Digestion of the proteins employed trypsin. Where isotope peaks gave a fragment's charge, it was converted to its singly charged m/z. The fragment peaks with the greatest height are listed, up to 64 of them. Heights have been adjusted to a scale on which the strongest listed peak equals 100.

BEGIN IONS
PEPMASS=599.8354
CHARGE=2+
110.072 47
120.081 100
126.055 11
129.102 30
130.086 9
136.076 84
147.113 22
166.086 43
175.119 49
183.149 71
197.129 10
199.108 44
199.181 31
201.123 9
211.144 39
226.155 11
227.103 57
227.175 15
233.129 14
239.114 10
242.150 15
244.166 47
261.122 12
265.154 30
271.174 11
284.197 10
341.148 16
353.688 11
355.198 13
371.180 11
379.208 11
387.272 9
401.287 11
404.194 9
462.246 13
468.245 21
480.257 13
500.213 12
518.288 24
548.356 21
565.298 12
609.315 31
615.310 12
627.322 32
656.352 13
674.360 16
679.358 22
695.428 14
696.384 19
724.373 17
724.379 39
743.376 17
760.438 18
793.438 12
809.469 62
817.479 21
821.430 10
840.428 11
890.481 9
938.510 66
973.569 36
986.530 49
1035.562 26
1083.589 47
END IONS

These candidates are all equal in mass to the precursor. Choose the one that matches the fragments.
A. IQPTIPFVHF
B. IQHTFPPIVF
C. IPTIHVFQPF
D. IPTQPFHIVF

B, which is IQHTFPPIVF. How many b and y ions match? 2 for A, 8 for B, 2 for C and 4 for D.

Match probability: 99%
Fragment annotation: 110.072 is immonium H, 120.081 is immonium F, 166.086 is y1, 242.150 is b2, 265.154 is y2, 353.688 is b6-H2O++, 379.208 is b3, 462.246 is b4-H2O, 480.257 is b4, 609.315 is b5-H2O, 627.322 is b5, 696.384 is a6, 724.379 is b6, 793.438 is a7, 821.430 is b7